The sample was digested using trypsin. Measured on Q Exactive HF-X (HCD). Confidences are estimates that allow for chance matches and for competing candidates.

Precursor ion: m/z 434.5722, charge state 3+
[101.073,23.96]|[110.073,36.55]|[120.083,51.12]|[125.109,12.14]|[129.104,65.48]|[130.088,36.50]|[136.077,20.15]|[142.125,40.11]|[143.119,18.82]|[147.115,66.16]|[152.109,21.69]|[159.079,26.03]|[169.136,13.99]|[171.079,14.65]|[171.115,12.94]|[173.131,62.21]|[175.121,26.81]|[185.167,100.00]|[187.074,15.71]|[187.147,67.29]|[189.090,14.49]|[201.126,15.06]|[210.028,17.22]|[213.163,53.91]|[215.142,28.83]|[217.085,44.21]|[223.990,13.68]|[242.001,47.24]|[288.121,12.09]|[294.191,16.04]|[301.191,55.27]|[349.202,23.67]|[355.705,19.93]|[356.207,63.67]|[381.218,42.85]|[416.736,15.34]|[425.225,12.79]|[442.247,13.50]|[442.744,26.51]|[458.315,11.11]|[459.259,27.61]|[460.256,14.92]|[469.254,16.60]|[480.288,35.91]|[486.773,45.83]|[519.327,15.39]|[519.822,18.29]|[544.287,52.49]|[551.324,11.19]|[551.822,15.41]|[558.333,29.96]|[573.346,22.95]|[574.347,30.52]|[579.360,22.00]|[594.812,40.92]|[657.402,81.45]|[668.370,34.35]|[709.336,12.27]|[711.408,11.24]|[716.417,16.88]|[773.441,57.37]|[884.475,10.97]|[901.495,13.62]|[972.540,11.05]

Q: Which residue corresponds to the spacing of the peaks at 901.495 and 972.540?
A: The gap is 71.045, which matches alanine (A), residue mass 71.037.

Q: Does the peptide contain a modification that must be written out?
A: Modifications to report: none.

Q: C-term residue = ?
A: K, lysine.

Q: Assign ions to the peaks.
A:
y1 +K 147.12
y3 +SF 381.22
y4 +V 480.29
y5 +V 579.36
y6 +H 716.42
y7 +G 773.44
y8 +Q 901.50
y9 +A 972.54
y9++ 486.77
y10++ +D 544.29
y11++ +T 594.81
b2 +LT 215.14
y1-H2O 129.10
y1-NH3 130.09
y8-NH3 884.48
y8-H2O++ 442.25
y8-NH3++ 442.74
a2 187.15
TDA internal 288.12
Imm-Q 101.07
Imm-H 110.07
Imm-F 120.08

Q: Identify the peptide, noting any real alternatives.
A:
- LTDAQGHVVSFK (99%)
Apparently also in the isolation window: VIVVSAPGK (2+, m/z 435.28): b2 213.16, y3 301.19, y5 459.26, y6 558.33, y7 657.40